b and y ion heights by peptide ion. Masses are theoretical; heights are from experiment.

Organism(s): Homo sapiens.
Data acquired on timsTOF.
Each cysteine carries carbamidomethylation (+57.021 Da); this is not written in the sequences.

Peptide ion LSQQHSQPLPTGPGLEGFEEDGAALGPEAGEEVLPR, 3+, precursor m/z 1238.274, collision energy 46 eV
385.256;453(y3) 457.241;833(b4) 594.299;759(b5) 613.367;712(y5) 633.838;786(y12 2+)
669.357;546(y13 2+) 799.431;703(y7) 835.928;555(b16 2+) 870.468;490(y8) 1002.495;518(b19 2+)
1019.527;647(b9) 1096.563;435(y10) 1153.585;462(y11) 1248.598;712(y25 2+) 1266.669;703(y12)
1280.619;999(b25 2+) 1337.706;684(y13) 1347.648;620(y27 2+) 1408.743;342(y14) 1452.717;583(y29 2+)
1664.784;240(b33 2+)

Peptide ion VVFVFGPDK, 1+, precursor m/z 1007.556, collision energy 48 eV
346.213;999(b3) 359.193;836(y3) 416.214;763(y4) 445.281;563(b4) 563.282;890(y5)
592.349;327(b5) 649.371;509(b6) 662.351;881(y6) 746.424;436(b7) 809.419;645(y7)
861.451;381(b8)

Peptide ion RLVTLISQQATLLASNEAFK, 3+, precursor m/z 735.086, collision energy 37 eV
270.192;139(b2) 294.181;170(y2) 348.742;253(b6 2+) 365.218;202(y3) 369.261;23(b3)
392.258;303(b7 2+) 470.309;126(b4) 520.317;339(b9 2+) 555.835;397(b10 2+) 583.393;271(b5)
606.359;66(b11 2+) 608.304;81(y5) 695.336;129(y6) 696.477;999(b6) 719.443;162(b13 2+)
754.962;195(b14 2+) 766.373;496(y7) 783.509;223(b7) 879.457;96(y8) 911.567;78(b8)
992.541;245(y9) 1039.626;233(b9) 1093.589;71(y10) 1110.663;164(b10) 1164.626;94(y11)
1292.684;30(y12) 1324.795;61(b12)

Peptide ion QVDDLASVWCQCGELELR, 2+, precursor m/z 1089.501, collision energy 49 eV
288.203;999(y2) 530.330;775(y4) 571.272;652(b5) 642.309;214(b6) 659.372;245(y5)
828.410;489(b8) 876.424;275(y7) 1164.514;224(y9) 1350.593;367(y10)

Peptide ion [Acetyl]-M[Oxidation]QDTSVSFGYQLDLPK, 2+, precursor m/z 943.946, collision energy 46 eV
244.166;812(y2) 357.250;869(y3) 472.277;528(y4) 585.361;325(y5) 713.419;341(y6)
876.483;260(y7) 933.504;569(y8) 1080.572;341(y9) 1167.604;503(y10) 1266.673;999(y11)
1353.705;171(y12) 1454.753;300(y13)

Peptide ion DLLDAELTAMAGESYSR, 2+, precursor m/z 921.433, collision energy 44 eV
528.266;999(b5) 657.309;679(b6) 769.348;543(y7) 770.393;126(b7) 900.388;873(y8)
971.425;485(y9) 1072.473;87(y10) 1185.557;621(y11)

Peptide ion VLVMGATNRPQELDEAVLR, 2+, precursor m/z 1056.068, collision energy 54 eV
387.271;262(y3) 458.309;524(y4) 587.351;999(y5) 815.462;662(y7) 942.519;674(b9)
1439.760;287(y12)